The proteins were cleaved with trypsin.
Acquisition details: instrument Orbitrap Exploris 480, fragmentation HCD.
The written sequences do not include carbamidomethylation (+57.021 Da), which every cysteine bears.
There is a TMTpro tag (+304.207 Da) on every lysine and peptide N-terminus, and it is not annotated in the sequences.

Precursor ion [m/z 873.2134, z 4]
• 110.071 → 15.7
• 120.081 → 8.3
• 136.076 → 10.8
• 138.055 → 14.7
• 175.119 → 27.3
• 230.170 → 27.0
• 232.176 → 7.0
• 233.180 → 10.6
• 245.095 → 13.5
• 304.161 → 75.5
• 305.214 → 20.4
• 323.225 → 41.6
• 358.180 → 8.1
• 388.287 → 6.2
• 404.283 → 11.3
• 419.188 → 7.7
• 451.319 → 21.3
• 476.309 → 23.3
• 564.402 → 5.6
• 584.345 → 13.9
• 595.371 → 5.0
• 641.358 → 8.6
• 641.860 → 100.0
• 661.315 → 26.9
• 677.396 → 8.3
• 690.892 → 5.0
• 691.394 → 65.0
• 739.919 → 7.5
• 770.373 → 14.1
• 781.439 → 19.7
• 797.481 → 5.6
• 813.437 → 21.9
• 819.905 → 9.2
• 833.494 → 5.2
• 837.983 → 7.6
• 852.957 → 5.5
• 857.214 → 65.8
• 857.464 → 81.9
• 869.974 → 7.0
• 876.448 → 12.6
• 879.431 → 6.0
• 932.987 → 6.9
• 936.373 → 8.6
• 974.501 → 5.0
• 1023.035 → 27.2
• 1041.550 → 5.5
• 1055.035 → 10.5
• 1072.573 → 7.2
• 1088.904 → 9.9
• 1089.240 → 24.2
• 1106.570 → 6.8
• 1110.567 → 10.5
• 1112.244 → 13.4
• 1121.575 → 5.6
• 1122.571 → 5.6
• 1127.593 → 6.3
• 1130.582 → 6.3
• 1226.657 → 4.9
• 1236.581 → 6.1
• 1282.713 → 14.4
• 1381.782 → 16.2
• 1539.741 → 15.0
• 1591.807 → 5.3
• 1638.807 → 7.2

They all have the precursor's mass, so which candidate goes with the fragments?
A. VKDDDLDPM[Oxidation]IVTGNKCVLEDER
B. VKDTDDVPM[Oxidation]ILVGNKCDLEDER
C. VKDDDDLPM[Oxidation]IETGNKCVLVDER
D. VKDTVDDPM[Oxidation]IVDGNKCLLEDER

Option B.

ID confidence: near certain, 99%
Matched peaks: 641.860 [b6²⁺], 857.464 [p-CH4SO⁴⁺ iso1], 304.161 [y2], 857.214 [p-CH4SO⁴⁺], 691.394 [b7²⁺], 175.119 [y1], 1023.035 [y15-CH4SO²⁺], 661.315 [y5], 476.309 [b3²⁺], 813.437 [b9²⁺], 305.214 [whole tag], 1381.782 [b7], 1539.741 [y10], 1282.713 [b6], 770.373 [y10²⁺], 584.345 [b5²⁺], 245.095 [int(PM[Oxidation])], 876.448 [y12²⁺], 404.283 [b1], 1055.035 [y15²⁺], 819.905 [y11²⁺], 936.373 [y7], 358.180 [int(PM[Oxidation]I)], 419.188 [y3], 739.919 [b8²⁺], 1638.807 [y11], 869.974 [b10²⁺], 932.987 [y13²⁺]